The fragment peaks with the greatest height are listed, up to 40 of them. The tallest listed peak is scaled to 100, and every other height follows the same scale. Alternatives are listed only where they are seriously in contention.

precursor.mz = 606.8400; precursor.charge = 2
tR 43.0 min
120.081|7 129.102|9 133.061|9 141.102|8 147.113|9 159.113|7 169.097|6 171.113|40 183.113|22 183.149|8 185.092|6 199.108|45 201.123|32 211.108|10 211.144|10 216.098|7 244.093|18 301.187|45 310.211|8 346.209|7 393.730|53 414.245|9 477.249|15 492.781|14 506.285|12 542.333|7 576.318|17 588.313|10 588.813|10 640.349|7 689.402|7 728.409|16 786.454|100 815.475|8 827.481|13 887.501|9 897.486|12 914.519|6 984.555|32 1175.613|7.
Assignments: 147.113 [y1]; 346.209 [y3]; 477.249 [y4]; 576.318 [y5]; 689.402 [y6]; 786.454 [y7]; 393.730 [y7 2+]; 887.501 [y8]; 984.555 [y9]; 492.781 [y9 2+]; 129.102 [y1-H2O]; 211.108 [b2-H2O]; 201.123 [a2]; 171.113 [int(PT-CO)]; 183.149 [int(PL-CO)]; 199.108 [int(PT)]; 211.144 [int(PL)]; 310.211 [int(PLV)]; 640.349 [int(PLVMAQ)]
Best candidate: [+42.0106]-SVPTPLVMAQK (strong, 90%)
Modified residues: acetylation on the N-terminus
Formula: C54H93N13O16S
Monoisotopic mass: 1211.6584 Da
Bond coverage: 8 of 10
Source protein: Proline and serine-rich protein 2 (PROSER2, Q86WR7)
Protein's organism: Homo sapiens
Order not fixed by the main ion series: S1-V2, A9-Q10

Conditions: The sample was obtained from Homo sapiens. Digest: trypsin. Peptides were fragmented with HCD.